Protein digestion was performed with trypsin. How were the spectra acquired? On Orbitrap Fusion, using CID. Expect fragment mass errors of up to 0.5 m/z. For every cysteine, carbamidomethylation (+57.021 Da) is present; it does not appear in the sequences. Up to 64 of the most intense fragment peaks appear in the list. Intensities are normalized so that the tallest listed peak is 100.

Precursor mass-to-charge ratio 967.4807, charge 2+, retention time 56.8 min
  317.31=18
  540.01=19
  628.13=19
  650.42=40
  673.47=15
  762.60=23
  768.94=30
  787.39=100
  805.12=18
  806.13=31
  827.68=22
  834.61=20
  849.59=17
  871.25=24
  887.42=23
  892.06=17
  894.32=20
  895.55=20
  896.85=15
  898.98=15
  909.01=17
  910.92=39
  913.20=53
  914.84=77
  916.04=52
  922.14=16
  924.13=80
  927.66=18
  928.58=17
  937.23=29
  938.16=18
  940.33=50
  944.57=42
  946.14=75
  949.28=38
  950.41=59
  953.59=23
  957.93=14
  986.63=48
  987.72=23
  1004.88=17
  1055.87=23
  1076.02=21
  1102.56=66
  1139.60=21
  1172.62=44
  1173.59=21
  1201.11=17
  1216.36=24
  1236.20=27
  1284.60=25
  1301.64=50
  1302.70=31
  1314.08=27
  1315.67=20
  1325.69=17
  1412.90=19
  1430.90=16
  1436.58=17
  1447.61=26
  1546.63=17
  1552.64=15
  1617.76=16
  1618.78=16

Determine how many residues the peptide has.
17 residues long.

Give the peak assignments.
mz,ion
317.31,y3
650.42,y6
787.39,y7
986.63,y9
1172.62,y11
1301.64,y12
1284.60,b11
1447.61,b12
1617.76,b14
987.72,y9 iso1
1173.59,y11 iso1
1302.70,y12 iso1
1618.78,b14 iso1

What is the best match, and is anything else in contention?
* FQLDEEADAQHYGIGIK - confident

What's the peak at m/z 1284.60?
At m/z 1284.60 the ion is b11, which denotes the first 11 residues (FQLDEEADAQH), charge 1+.

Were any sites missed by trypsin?
Count: 0.

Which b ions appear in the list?
b11, b12 and b14.

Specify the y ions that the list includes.
y3, y6, y7, y9, y11 and y12.